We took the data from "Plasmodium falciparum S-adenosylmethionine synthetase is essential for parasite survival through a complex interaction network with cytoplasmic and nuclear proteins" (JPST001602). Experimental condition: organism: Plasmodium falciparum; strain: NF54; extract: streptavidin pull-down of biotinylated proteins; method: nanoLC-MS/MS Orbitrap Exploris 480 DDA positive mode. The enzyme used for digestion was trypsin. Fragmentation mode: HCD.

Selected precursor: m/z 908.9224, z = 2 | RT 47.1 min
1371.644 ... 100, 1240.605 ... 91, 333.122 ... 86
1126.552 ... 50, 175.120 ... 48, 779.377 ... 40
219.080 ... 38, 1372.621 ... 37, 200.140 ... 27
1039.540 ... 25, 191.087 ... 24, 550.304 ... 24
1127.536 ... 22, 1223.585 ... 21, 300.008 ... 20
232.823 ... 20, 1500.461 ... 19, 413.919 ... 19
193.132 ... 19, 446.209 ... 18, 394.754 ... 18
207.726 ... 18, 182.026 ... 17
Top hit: SMNIMNSFINDIFDR
ID confidence: 0.99
Competing matches: none
Mods: none
Monoisotopic mass: 1815.8284 Da
Precursor error: +1.0 ppm
Backbone bonds with an ion: 9 of 14
Neutral mass: 1815.830 Da
Order not fixed by the main ion series: S1-M2, F8-I9, N10-D11, I12-D14
Peak assignments:
m/z 175.120: y1 +R
m/z 550.304: y4 +IFD
m/z 779.377: y6 +ND
m/z 1039.540: y8 +FI
m/z 1126.552: y9 +S
m/z 1240.605: y10 +N
m/z 1371.644: y11 +M
m/z 219.080: b2 +SM
m/z 333.122: b3 +N
m/z 446.209: b4 +I
m/z 1223.585: y10-NH3
m/z 191.087: a2